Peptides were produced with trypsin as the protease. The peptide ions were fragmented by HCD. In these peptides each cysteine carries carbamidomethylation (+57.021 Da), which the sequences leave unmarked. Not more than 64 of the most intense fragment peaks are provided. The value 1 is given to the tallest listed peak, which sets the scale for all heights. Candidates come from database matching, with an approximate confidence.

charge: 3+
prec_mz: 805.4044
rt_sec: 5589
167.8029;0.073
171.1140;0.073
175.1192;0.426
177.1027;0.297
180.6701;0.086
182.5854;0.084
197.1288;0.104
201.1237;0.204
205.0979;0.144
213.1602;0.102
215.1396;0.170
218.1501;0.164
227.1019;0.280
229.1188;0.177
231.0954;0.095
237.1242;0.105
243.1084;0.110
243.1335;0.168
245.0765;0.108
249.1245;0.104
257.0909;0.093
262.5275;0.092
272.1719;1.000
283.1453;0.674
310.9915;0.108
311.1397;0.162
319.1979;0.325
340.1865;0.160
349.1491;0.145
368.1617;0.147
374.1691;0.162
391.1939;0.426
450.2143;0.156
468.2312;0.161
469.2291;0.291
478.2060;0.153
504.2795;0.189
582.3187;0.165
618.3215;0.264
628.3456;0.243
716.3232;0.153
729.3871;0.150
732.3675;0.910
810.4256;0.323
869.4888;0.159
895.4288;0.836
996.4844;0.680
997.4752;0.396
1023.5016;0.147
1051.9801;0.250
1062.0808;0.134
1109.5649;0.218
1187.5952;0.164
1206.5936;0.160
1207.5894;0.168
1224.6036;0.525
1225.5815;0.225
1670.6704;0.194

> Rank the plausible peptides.
GFGSFPELEILDLTYNNLSER
Conf.: 0.99

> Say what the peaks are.
175.1192: y1
177.1027: a2
205.0979: b2
340.1865: int PEL
349.1491: b4
374.1691: y3-17
391.1939: y3
469.2291: int PELE
478.2060: b5-18
504.2795: y4
582.3187: int PELEI
618.3215: y5
732.3675: y6
895.4288: y7
996.4844: y8
1109.5649: y9
1206.5936: y10-18
1207.5894: y10-18 isotope
1224.6036: y10

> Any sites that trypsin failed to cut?
No site was missed.

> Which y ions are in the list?
y1, y3, y4, y5, y6, y7, y8, y9 and y10.